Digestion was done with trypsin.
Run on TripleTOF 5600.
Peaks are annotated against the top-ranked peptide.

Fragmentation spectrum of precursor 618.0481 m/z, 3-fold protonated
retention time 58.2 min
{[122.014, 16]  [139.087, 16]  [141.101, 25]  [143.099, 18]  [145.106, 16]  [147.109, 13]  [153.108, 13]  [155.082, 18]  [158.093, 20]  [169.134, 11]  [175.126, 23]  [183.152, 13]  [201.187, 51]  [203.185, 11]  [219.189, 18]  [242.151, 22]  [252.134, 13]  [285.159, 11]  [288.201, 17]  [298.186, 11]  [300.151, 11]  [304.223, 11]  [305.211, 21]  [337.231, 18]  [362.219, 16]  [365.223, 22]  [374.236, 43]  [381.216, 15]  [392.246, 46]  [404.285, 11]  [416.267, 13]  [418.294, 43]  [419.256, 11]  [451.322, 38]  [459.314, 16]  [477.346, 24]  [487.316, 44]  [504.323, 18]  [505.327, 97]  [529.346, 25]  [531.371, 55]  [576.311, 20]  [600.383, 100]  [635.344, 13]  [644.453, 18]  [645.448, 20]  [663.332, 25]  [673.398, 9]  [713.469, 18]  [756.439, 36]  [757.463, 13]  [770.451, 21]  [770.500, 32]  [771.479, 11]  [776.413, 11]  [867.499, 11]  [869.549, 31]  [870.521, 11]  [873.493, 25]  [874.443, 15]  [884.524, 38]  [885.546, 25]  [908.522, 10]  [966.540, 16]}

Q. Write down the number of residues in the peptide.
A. The peptide is 15 residues long.

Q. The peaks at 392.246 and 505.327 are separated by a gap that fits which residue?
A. The interval measures 113.081 and matches leucine or isoleucine (L/I), residue mass 113.084.

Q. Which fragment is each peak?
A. 288.20 -> y2+, 416.27 -> y3+, 529.35 -> y4+, 600.38 -> y5+, 713.47 -> y6+, 770.50 -> y7+, 884.52 -> y8+, 392.25 -> b1+, 505.33 -> b2+, 869.55 -> b6+, 158.09 -> y1-NH3+, 867.50 -> y8-NH3+, 487.32 -> b2-H2O+, 242.15 -> int(GLA), 252.13 -> int(PPG), 305.21 -> cleaved tag

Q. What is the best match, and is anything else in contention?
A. (itraq8)-SIPPGLVNGLALQLR [secure, 99%]

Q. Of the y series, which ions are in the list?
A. y2, y3, y4, y5, y6, y7 and y8.

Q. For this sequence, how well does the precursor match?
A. Error -1.3 ppm vs. calculated m/z 618.0489.

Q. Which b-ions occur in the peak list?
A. b1, b2 and b6.